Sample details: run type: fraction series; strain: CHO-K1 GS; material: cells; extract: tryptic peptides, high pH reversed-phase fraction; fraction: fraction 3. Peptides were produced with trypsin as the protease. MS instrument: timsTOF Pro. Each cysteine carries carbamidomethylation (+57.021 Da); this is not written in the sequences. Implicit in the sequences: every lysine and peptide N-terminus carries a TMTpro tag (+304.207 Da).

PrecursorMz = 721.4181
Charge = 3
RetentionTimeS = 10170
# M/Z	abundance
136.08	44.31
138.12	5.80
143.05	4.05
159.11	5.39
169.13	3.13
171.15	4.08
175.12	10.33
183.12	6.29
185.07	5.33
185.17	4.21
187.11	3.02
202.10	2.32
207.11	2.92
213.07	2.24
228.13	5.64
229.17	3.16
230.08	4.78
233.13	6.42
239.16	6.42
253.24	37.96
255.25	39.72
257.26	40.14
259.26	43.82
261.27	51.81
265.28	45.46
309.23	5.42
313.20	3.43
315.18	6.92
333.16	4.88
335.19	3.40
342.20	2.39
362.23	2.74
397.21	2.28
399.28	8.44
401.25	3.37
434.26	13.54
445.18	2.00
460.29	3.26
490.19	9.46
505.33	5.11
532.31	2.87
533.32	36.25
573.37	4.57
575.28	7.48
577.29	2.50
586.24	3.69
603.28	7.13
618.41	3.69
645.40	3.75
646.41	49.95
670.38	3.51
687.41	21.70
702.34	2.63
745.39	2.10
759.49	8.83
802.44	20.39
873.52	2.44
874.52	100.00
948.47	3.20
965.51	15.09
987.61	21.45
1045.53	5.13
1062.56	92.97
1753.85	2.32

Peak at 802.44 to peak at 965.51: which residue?
The difference is 163.07, which corresponds to tyrosine (Y), residue mass 163.06.

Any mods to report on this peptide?
No modifications to list.

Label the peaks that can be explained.
b5 = 874.52, y9 = 1062.56, b3 = 646.41, immonium Y = 136.08, b2 = 533.32, y6 = 687.41, b6 = 987.61, y7 = 802.44, y8 = 965.51, b1 = 434.26, y1 = 175.12, PYDN internal = 490.19, b4 = 759.49, PYDNI internal = 603.28, NI internal = 228.13, VS-CO internal = 159.11, y9-NH3 = 1045.53, a2 = 505.33, DN internal = 230.08, y5 = 573.37, a3 = 618.41, y6-NH3 = 670.38, y4 = 460.29, y8-NH3 = 948.47, VS internal = 187.11

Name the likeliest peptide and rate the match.
- EVILDLIPYDNIVVSR (prob. 0.99)

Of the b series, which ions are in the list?
b1, b2, b3, b4, b5 and b6.

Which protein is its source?
Sulfhydryl oxidase (Qsox2, A0A8C2MNR9), residues 216 to 231.

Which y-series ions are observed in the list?
y1, y4, y5, y6, y7, y8 and y9.